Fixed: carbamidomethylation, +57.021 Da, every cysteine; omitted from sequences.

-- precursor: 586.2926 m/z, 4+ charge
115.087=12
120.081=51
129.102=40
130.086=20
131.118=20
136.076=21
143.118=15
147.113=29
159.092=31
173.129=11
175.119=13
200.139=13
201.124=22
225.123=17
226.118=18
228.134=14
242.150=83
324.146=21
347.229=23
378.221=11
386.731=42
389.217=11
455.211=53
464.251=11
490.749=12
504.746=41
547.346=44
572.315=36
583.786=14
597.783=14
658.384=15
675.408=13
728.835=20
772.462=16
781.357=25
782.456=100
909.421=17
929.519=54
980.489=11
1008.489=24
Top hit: DSDGRIHQVWFDNPQSISLK
Posterior probability: 0.99
Formula: C103H156N30O33
Precursor mass error: -1.6 ppm
Share of listed intensity explained: 58%
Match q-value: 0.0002
Protein's organism: Equus caballus
Measured neutral mass: 2341.141 Da
Stretches of unproven order: D1-H7, F11-D12, S16-I17, S18-L19
Fragment ions: 120.081 imm(F), 129.102 y1-H2O, 130.086 y1-NH3, 147.113 y1, 159.092 imm(W), 173.129 internal SI-CO, 200.139 internal QV-CO, 201.124 internal SI, 226.118 internal PQ, 228.134 internal QV, 347.229 y3, 378.221 y7-NH3++, 386.731 y7++, 455.211 b8++, 504.746 b9++, 547.346 y5, 597.783 b10++, 658.384 y6-NH3, 675.408 y6, 728.835 b12++, 772.462 y7, 781.357 b7, 909.421 b8, 980.489 a9, 1008.489 b9

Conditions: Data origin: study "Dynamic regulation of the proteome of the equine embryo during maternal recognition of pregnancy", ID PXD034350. Material from Equus caballus was analysed. Conditions of this sample: material: embryo (conceptus). The proteins were cleaved with trypsin. Spectra were recorded on Q Exactive HF using HCD fragmentation.